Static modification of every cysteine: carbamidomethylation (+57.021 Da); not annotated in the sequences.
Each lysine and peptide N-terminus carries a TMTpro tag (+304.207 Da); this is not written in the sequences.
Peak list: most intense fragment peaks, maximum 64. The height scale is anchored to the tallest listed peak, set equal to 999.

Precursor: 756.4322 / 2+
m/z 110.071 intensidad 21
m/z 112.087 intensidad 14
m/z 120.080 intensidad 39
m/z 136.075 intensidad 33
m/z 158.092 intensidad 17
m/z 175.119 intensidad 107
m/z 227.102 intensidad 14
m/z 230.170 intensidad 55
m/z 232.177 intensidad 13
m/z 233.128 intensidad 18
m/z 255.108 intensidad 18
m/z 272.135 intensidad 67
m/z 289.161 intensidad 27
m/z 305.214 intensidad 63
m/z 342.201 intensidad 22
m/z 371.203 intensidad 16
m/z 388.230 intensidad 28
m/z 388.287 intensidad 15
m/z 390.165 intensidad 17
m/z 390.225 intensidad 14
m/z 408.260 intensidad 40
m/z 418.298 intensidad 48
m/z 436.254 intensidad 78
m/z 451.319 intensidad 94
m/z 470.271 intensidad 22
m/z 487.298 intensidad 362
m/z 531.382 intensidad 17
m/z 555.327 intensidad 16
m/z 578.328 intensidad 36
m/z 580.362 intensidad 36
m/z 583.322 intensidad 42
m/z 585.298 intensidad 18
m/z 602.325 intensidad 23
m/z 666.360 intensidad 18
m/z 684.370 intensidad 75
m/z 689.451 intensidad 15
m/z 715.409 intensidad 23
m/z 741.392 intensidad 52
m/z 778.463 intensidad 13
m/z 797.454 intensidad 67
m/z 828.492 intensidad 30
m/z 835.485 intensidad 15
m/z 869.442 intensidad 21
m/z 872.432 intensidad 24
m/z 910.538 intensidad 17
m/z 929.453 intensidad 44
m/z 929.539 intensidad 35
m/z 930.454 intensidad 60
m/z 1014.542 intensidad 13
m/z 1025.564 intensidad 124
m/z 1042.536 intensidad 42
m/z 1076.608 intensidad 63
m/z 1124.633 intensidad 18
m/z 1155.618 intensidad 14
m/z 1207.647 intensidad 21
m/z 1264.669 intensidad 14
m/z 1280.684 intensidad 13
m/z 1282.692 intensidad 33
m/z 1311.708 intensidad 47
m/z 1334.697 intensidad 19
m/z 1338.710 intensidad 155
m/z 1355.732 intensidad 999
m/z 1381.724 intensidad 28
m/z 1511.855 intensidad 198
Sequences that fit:
1. MFTLLDVVNR (99%)
Elemental formula: C62[13C]7H115N15[15N]2O18S; Calculated mass: 1510.8502 Da; Cleavages seen: 9 of 9; From protein: Chondroitin sulfate proteoglycan 4 (Cspg4, Q8VHY0); Position in protein: 494-503; Organism: Mus musculus; Order not fixed by the main ion series: none
Fragment annotation: 487.30 (y4); 1511.86 (p); 1025.56 (b6); 175.12 (y1); 436.25 (b1); 684.37 (b3); 797.45 (b4); 272.14 (y2-NH3); 1076.61 (y9); 305.21 (cleaved tag); 583.32 (b2); 408.26 (a1); 120.08 (immonium F); 929.54 (y8); 828.49 (y7); 388.23 (y3); 289.16 (y2); 602.33 (y5); 715.41 (y6); 342.20 (int(LLD)); 470.27 (y4-NH3); 666.36 (b3-H2O); 585.30 (y5-NH3); 1124.63 (b7); 158.09 (y1-NH3); 910.54 (b5); 371.20 (y3-NH3); 555.33 (a2); 112.09 (immonium R-NH3)
Probable second peptide in the scan: LCYMGLLQFGPTEK (3+, m/z 755.75): 451.32 (y1); 578.33 (b2); 580.36 (y2); 741.39 (b3); 778.46 (y4); 835.49 (y5); 872.43 (b4); 929.45 (b5); 1042.54 (b6); 1155.62 (b7)

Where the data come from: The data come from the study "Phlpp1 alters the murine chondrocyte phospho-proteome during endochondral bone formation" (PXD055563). The sample was taken from Mus musculus. Sample details: material: chondrocytes; extract: total protein (unenriched); fraction: 11. Proteins were digested with trypsin. Source instrument: Orbitrap Fusion Lumos.